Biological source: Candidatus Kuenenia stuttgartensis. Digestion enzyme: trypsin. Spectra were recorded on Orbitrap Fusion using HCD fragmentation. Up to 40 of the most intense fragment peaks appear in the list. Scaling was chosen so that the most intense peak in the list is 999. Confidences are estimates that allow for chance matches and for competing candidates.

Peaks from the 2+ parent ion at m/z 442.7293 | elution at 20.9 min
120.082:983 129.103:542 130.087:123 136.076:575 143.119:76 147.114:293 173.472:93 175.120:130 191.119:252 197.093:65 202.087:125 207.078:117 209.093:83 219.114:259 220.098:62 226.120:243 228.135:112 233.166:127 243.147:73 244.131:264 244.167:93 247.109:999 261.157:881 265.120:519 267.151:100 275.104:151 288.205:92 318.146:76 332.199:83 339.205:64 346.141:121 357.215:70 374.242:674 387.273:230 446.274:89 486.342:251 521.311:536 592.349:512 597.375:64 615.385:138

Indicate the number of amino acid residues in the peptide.
Residue count: 7.

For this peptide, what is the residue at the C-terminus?
Lysine, symbol K.

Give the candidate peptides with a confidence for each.
EYAFLNK
Estimated probability: 99%

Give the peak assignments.
ion	m/z
imm(F)	120.082
y1-H2O	129.103
y1-NH3	130.087
imm(Y)	136.076
y1	147.114
internal AF-CO	191.119
internal AF	219.114
internal LN	228.135
y2-H2O	243.147
y2-NH3	244.131
y2	261.157
a2	265.120
b2-H2O	275.104
internal AFL	332.199
b3-H2O	346.141
y3-NH3	357.215
y3	374.242
y4	521.311
y5	592.349

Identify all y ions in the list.
y1, y2, y3, y4 and y5.

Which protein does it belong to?
DNA gyrase subunit B (gyrB_2, A0A2C9CG64, Kuenenia stuttgartiensis), residues 202 to 208 (shared; other genes: 1).

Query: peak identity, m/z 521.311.
The annotation at m/z 521.311 is y4, which stands for the last 4 residues (FLNK), charge 1+.

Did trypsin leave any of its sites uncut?
No site was missed.